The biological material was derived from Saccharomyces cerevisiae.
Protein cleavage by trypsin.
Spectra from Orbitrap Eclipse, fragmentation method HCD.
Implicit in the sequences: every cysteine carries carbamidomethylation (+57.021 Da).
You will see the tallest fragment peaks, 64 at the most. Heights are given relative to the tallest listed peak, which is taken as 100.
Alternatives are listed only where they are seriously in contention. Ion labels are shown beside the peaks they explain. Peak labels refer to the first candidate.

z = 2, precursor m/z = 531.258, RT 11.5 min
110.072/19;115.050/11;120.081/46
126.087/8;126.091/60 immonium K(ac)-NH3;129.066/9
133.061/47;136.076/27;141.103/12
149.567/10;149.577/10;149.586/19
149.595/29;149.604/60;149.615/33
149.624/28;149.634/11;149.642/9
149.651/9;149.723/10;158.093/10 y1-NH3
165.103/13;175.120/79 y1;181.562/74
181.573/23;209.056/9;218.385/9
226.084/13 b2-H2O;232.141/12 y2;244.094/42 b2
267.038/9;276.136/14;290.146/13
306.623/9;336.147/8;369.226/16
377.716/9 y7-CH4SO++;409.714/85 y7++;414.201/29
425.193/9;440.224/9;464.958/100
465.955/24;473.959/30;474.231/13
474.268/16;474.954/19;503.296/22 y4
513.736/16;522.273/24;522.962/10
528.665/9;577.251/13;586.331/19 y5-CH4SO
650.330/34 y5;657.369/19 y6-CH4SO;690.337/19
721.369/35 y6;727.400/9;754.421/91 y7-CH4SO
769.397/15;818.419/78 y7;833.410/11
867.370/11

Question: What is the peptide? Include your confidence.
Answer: DQPAM(ox)TK(ac)GR 99%

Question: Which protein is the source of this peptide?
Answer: Histidine--tRNA ligase, mitochondrial (HTS1, P07263), residues 158 to 166.

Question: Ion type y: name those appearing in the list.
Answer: y1, y2, y4, y5, y6 and y7.

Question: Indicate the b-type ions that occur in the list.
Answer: b2.